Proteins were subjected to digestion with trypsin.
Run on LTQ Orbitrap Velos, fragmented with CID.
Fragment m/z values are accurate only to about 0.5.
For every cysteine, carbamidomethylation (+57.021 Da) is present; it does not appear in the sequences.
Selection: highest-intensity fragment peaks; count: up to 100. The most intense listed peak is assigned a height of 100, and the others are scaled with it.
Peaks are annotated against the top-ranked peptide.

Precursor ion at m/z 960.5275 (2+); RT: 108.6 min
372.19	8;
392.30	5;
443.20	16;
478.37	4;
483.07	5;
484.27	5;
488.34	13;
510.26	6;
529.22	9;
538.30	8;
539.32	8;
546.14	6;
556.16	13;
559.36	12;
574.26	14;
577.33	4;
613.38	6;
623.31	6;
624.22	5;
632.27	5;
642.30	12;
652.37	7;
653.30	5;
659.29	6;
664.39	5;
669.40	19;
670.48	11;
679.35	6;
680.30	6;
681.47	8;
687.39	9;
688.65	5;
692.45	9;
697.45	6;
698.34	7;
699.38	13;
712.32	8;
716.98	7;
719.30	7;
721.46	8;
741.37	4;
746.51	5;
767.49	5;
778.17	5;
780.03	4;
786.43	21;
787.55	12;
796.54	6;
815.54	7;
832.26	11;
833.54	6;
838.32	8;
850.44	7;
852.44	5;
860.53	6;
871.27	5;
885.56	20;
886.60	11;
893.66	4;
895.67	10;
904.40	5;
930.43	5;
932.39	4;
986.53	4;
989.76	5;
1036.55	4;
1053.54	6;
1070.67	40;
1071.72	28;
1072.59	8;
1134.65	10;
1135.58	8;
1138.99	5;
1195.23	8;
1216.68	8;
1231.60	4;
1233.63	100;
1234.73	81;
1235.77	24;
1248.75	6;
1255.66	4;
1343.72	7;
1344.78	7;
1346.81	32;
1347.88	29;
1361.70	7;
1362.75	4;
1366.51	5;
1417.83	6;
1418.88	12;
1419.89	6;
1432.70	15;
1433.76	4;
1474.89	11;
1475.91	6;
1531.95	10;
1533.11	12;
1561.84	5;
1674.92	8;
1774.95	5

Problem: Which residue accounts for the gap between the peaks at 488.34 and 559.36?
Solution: The spacing of 71.02 matches alanine (A), whose residue mass is 71.04.

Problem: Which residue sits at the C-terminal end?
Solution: That is lysine (K).

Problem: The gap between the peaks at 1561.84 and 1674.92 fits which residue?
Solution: That is a gap of 113.08, so it matches leucine or isoleucine (L/I) (residue mass 113.08).

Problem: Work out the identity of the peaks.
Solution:
488.34 → y_4
559.36 → y_5 +A
786.43 → y_7 +NI
885.56 → y_8 +V
1070.67 → y_10 +NA
1233.63 → y_11 +Y
1346.81 → y_12 +I
1417.83 → y_13 +A
1474.89 → y_14 +G
1531.95 → y_15 +G
832.26 → y_16(2+) +M
860.53 → y_17(2+) +G
574.26 → b_7
687.39 → b_8 +I
850.44 → b_9 +Y
1134.65 → b_12 +NAV
1248.75 → b_13 +N
1361.70 → b_14 +I
1432.70 → b_15 +A
1561.84 → b_16 +E
1674.92 → b_17 +I
1053.54 → y_10-NH3
1216.68 → y_11-NH3
372.19 → b_4-NH3
556.16 → b_7-H2O
669.40 → b_8-H2O
1231.60 → b_13-NH3
1343.72 → b_14-H2O
1344.78 → b_14-NH3
659.29 → a_8
670.48 → b_8-H2O 13C
787.55 → y_7 13C
886.60 → y_8 13C
1071.72 → y_10 13C
1135.58 → b_12 13C
1234.73 → y_11 13C
1347.88 → y_12 13C
1362.75 → b_14 13C
1433.76 → b_15 13C
1475.91 → y_14 13C
1533.11 → y_15 13C

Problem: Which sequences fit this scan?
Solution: ISGMGGAIYNAVNIAEIVK
Probability: 0.90